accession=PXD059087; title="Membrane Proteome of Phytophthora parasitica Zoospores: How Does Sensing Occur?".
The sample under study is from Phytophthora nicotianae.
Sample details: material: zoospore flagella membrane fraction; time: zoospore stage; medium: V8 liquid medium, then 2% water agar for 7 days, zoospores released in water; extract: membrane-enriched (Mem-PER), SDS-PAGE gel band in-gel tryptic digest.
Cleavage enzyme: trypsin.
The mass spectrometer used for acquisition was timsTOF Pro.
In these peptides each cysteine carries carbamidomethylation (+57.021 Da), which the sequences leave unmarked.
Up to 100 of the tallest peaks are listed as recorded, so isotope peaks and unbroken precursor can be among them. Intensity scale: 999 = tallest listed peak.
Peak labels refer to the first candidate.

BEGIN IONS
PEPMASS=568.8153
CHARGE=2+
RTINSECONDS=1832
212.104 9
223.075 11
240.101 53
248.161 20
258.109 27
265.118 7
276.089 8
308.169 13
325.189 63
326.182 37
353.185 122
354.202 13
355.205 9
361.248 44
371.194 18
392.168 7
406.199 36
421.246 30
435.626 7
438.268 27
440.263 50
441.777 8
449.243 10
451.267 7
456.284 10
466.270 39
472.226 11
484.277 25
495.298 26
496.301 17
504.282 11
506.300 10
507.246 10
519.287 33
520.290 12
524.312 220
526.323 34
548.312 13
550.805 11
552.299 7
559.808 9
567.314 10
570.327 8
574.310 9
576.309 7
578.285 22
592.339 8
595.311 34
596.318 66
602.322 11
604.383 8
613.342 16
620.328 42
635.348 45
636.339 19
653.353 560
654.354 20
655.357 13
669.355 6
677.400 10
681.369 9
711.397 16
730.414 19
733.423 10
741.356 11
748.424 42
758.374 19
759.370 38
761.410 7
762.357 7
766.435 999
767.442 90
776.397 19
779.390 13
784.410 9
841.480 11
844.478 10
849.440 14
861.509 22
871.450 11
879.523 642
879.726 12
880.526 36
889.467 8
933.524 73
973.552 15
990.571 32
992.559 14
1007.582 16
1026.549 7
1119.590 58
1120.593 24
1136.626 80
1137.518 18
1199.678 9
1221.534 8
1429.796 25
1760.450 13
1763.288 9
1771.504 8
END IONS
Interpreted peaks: 248.161: y2 +TK | 361.248: y3 +L | 524.312: y4 +Y | 653.353: y5 +E | 766.435: y6 +L | 879.523: y7 +I | 440.263: y7(2+) | 1007.582: y8 +Q | 258.109: b2 +EQ | 371.194: b3 +I | 484.277: b4 +L | 776.397: b6 +EY | 889.467: b7 +L | 506.300: y4-H2O | 635.348: y5-H2O | 748.424: y6-H2O | 861.509: y7-H2O | 240.101: b2-H2O | 353.185: b3-H2O | 466.270: b4-H2O | 595.311: b5-H2O | 758.374: b6-H2O | 759.370: b6-NH3 | 871.450: b7-H2O | 456.284: a4 | 559.808: p-H2O(2+) | 1136.626: p | 406.199: internal LEY | 507.246: internal EYLT | 519.287: internal ILEY | 520.290: internal ILEY 13C | 654.354: y5 13C | 655.357: y5 13C2 | 767.442: y6 13C | 880.526: y7 13C
Peptide candidates:
  EQILEYLTK | almost certain
Modifications: none; Theoretical neutral mass: 1135.6125 Da; Error: +3.1 ppm; Backbone bonds with an ion: 7 of 8; Observed mass: 1135.616 Da